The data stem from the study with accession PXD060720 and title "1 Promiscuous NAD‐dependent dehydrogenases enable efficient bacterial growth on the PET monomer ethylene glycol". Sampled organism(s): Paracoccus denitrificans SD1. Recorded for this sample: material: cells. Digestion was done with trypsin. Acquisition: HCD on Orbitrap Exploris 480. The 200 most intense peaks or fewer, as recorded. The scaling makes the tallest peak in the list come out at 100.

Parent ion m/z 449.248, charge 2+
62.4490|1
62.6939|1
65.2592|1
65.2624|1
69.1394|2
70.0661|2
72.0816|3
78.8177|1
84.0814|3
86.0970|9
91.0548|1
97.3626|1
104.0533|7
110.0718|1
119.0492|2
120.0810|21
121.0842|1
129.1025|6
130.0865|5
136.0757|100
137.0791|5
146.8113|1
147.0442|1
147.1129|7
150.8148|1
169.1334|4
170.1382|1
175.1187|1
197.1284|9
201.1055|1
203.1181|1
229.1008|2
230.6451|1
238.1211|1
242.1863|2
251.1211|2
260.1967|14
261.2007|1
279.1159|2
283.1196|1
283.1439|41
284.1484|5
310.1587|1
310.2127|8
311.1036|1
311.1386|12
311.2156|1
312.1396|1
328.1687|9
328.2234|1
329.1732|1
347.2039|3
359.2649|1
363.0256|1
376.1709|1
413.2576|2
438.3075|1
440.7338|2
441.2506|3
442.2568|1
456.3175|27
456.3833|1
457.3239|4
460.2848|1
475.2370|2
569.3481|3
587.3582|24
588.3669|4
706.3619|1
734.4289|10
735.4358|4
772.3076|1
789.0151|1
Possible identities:
- YFMPVLK - 99%
Formula: C45H68N8O9S
Matched intensity: 93%
Backbone bonds with an ion: 6 of 6
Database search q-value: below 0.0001
Measured neutral mass: 896.481 Da
Peak assignments: 136.0757 Y immonium, 283.1439 a2, 456.3175 y4, 587.3582 y5, 120.0810 F immonium, 260.1967 y2, 311.1386 b2, 734.4289 y6, 197.1284 internal PV, 328.1687 internal MPV, 86.0970 L/I immonium, 310.2127 internal PVL, 104.0533 M immonium, 147.1129 y1, 129.1025 y1-H2O, 137.0791 Y immonium+i, 130.0865 y1-NH3, 284.1484 a2+i, 169.1334 internal PV-CO, 735.4358 y6+i, 588.3669 y5+i, 457.3239 y4+i, 441.2506 internal MPVL, 84.0814 K-NH3 immonium, 72.0816 V immonium, 251.1211 internal FM-CO, 440.7338 precursor-NH3^2, 242.1863 y2-H2O, 229.1008 internal MP, 475.2370 internal FMPV, 70.0661 P immonium, 279.1159 internal FM, 201.1055 internal MP-CO, 359.2649 y3, 329.1732 internal MPV+i, 312.1396 b2+i, 261.2007 y2+i, 438.3075 y4-H2O, 121.0842 F immonium+i, 311.2156 internal PVL+i, 376.1709 internal FMP, 170.1382 internal PV-CO+i, 442.2568 internal MPVL+i